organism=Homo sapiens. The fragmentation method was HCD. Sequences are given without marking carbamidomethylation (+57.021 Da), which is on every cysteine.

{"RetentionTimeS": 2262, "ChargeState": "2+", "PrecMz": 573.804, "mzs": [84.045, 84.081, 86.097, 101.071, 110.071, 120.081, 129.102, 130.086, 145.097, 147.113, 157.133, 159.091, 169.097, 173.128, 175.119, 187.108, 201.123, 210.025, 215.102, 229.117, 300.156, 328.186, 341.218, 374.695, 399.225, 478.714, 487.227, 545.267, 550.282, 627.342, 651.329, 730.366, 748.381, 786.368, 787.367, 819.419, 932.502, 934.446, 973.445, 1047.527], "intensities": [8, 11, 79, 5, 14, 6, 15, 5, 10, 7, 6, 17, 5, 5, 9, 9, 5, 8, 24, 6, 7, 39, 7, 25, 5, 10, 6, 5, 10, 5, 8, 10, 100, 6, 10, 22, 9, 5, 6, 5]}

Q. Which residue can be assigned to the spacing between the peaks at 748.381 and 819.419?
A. Subtraction gives 71.038, which matches the residue mass of alanine (A) (71.037).

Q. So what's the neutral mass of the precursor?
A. 1145.593 Da; that is (m/z − 1.00728) times 2.

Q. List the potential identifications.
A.
1. VDLAPTSGTSAK, very high

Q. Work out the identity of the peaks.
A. 84.081: K-NH3 immonium | 86.097: L/I immonium | 129.102: y1-H2O | 130.086: y1-NH3 | 147.113: y1 | 169.097: internal AP | 187.108: a2 | 201.123: y2-NH3 | 215.102: b2 | 229.117: internal DL | 300.156: internal DLA | 328.186: b3 | 374.695: y8++ | 399.225: b4 | 550.282: y6 | 651.329: y7 | 730.366: y8-H2O | 748.381: y8 | 819.419: y9 | 932.502: y10 | 1047.527: y11

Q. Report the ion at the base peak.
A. m/z 748.381 is y8: the last 8 residues (PTSGTSAK), charge 1+.

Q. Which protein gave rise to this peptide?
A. Peroxisomal multifunctional enzyme type 2 (HSD17B4, P51659), residues 603 to 614.

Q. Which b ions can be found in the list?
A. b2, b3 and b4.